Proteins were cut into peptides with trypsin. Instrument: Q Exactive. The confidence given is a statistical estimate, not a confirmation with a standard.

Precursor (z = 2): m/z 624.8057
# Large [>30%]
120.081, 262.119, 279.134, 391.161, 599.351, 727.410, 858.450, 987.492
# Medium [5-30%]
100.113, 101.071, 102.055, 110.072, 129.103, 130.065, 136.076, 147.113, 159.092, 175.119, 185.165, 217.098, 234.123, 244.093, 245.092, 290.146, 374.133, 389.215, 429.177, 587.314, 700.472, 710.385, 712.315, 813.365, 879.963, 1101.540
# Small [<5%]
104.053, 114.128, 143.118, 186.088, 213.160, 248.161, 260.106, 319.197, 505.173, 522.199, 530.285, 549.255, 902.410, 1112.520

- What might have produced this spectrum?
  FNEMQPIVDR
P(correct): 99%

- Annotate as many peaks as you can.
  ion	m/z
y5	599.351
F immonium	120.081
b2	262.119
y6	727.410
y7	858.450
b3	391.161
y8	987.492
y1	175.119
int(NE)	244.093
b3-NH3	374.133
b2-NH3	245.092
int(IV-CO)	185.165
y2	290.146
y6-NH3	710.385
E immonium	102.055
a2	234.123
y9	1101.540
y3	389.215
Q immonium	101.071
M immonium	104.053
int(MQ)	260.106
b4	522.199
int(IV)	213.160
b4-NH3	505.173

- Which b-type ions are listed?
  b2, b3 and b4.

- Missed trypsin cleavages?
  No.